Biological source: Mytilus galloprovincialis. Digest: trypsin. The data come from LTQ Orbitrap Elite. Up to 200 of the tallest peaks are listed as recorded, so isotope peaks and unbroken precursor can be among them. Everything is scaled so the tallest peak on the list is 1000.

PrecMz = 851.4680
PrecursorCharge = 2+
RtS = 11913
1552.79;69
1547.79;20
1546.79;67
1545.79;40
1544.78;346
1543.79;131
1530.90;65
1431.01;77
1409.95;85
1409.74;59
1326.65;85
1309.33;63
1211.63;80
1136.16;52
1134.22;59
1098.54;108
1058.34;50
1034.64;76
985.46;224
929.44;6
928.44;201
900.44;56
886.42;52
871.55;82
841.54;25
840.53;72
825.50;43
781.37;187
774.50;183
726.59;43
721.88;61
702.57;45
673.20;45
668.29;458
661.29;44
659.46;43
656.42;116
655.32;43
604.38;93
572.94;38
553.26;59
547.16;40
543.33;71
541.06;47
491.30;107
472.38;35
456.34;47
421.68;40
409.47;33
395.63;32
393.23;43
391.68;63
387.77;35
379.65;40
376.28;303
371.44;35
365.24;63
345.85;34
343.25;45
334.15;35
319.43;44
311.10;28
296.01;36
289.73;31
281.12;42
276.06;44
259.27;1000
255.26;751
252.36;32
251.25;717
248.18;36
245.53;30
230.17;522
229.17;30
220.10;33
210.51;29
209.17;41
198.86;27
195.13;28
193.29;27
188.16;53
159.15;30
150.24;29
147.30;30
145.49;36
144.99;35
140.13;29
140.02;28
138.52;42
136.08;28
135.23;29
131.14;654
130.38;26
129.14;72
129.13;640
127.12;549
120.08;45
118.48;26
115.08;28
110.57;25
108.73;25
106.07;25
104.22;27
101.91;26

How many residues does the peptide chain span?
Number of residues: 10.

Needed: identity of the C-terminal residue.
That is lysine (K).

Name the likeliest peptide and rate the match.
* [TMT6plex]-YC[Carbamidomethyl]DLFGILDK[TMT6plex], very strong

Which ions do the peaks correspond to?
ion	m/z
y1	376.28
y2	491.30
y3	604.38
y5	774.50
y7	1034.64
b1	393.23
b2	553.26
b3	668.29
b4	781.37
b5	928.44
b6	985.46
b7	1098.54
b8	1211.63
b9	1326.65
a1	365.24
a5	900.44
F immonium	120.08
Y immonium	136.08
tag ion	230.17
tag reporter	127.12
tag reporter	129.13
tag reporter	129.14
tag reporter	131.14
b5 13C	929.44